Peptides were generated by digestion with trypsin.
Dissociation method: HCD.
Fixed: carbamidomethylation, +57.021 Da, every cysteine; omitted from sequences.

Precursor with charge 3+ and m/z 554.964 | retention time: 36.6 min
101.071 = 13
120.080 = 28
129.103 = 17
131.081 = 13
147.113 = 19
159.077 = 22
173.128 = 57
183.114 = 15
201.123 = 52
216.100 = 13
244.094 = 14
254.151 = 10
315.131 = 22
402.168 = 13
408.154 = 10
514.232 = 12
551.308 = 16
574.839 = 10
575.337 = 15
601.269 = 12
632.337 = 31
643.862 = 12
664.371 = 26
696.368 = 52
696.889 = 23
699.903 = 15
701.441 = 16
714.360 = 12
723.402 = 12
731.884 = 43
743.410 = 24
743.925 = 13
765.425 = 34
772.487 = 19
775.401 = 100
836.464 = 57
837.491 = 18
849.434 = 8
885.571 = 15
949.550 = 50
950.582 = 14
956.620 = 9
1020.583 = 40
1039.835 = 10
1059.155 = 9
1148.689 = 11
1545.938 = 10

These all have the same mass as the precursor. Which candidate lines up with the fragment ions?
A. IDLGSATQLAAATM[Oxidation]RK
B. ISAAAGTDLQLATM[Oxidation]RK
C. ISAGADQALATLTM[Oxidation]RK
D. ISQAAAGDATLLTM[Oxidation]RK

Best fit: C
The matched b and y ions number 3 for A, 6 for B, 11 for C and 8 for D.

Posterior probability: 0.99
Ion assignments: 775.401: y15++, 173.128: a2, 836.464: y7, 696.368: y13++, 201.123: b2, 949.550: y8, 731.884: y14++, 1020.583: y9, 765.425: y6, 632.337: y11++, 664.371: y5, 159.077: int SA, 315.131: int ADQ, 147.113: y1, 129.103: y1-H2O, 183.114: b2-H2O, 244.094: int DQ, 101.071: imm(Q), 131.081: int SA-CO, 216.100: int SAG, 254.151: b3-H2O